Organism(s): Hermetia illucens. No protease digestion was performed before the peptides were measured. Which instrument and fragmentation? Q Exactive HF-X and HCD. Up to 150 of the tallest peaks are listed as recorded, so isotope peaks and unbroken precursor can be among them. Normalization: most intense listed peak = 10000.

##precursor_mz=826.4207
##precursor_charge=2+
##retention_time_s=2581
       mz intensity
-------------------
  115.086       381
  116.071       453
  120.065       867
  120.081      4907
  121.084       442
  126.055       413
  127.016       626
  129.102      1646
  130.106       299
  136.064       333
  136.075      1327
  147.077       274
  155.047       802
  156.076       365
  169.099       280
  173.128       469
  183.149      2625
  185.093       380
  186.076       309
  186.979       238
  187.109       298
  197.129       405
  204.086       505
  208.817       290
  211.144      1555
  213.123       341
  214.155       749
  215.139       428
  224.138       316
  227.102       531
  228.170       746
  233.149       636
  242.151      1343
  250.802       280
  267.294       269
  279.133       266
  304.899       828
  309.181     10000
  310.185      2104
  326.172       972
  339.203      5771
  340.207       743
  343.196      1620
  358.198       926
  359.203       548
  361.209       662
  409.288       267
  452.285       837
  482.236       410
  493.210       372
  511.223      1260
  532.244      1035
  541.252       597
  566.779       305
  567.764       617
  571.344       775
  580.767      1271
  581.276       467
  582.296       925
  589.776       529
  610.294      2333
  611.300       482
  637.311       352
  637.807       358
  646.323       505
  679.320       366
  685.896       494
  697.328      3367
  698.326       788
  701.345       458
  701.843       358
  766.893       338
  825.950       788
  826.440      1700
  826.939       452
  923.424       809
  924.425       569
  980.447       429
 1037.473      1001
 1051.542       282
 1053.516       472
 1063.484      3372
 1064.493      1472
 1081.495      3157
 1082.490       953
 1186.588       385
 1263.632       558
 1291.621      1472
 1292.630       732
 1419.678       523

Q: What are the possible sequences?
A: AGASSHVSPEGTPIQLT
Confidence in the match: 0.99

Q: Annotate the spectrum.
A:
  120.065 y(1)
  233.149 y(2)
  361.209 y(3)
  571.344 y(5)
  511.223 b(6)
  610.294 b(7)
  697.328 b(8)
  923.424 b(10)
  980.447 b(11)
  1081.495 b(12)
  541.252 b(12)++
  589.776 b(13)++
  1291.621 b(14)
  646.323 b(14)++
  1419.678 b(15)
  766.893 b(16)++
  215.139 y(2)-H2O
  343.196 y(3)-H2O
  493.210 b(6)-H2O
  679.320 b(8)-H2O
  1063.484 b(12)-H2O
  532.244 b(12)-H2O++
  580.767 b(13)-H2O++
  637.311 b(14)-H2O++
  701.345 b(15)-H2O++
  582.296 a(7)
  1263.632 a(14)
  339.203 int PIQ
  452.285 int PIQL
  340.207 int PIQ 13C
  611.300 b(7) 13C
  637.807 b(14)-H2O++ 13C
  698.326 b(8) 13C
  701.843 b(15)-H2O++ 13C
  924.425 b(10) 13C
  1064.493 b(12)-H2O 13C
  1082.490 b(12) 13C
  1292.630 b(14) 13C